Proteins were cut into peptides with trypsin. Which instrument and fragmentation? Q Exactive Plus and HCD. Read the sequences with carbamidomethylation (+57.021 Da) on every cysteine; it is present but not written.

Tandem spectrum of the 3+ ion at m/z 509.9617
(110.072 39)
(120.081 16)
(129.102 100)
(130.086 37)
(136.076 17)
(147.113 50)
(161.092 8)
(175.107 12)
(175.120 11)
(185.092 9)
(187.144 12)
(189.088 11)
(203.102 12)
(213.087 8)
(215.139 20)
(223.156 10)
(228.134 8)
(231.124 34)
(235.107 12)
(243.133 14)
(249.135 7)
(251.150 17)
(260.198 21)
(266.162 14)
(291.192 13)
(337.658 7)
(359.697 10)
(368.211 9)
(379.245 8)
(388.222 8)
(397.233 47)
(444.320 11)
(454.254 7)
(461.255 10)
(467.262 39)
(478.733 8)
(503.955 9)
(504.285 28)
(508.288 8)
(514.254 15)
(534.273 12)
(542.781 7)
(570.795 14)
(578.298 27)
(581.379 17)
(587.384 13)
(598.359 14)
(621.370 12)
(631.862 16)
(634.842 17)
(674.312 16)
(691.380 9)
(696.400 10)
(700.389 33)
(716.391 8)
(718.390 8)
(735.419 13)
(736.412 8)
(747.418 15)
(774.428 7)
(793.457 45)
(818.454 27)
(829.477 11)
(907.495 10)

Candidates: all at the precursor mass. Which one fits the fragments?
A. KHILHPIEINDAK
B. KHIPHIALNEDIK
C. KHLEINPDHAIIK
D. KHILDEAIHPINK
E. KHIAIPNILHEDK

C, i.e. KHLEINPDHAIIK. Totals of matched b and y ions: 7 for A, 8 for B, 23 for C, 8 for D and 6 for E.

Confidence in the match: 99%
What each peak is:
- 110.072: immonium H
- 129.102: y1-H2O
- 130.086: y1-NH3
- 147.113: y1
- 185.092: internal PD-CO
- 187.144: y3^2+
- 213.087: internal PD
- 215.139: internal LE-CO
- 223.156: internal HL-CO
- 228.134: internal IN
- 243.133: internal LE
- 249.135: b2-NH3
- 251.150: internal HL
- 260.198: y2
- 266.162: b2
- 291.192: y5^2+
- 359.697: b6-NH3^2+
- 368.211: b6^2+
- 379.245: b3
- 388.222: y7-H2O^2+
- 397.233: y7^2+
- 444.320: y4
- 454.254: y8^2+
- 467.262: y12^3+
- 503.955: parent-H2O^3+
- 504.285: parent-NH3^3+
- 508.288: b4
- 534.273: b9-NH3^2+
- 542.781: b9^2+
- 578.298: b10^2+
- 581.379: y5
- 621.370: b5
- 631.862: y11^2+
- 634.842: b11^2+
- 691.380: b12^2+
- 696.400: y6
- 700.389: y12^2+
- 718.390: b6-NH3
- 735.419: b6
- 793.457: y7
- 907.495: y8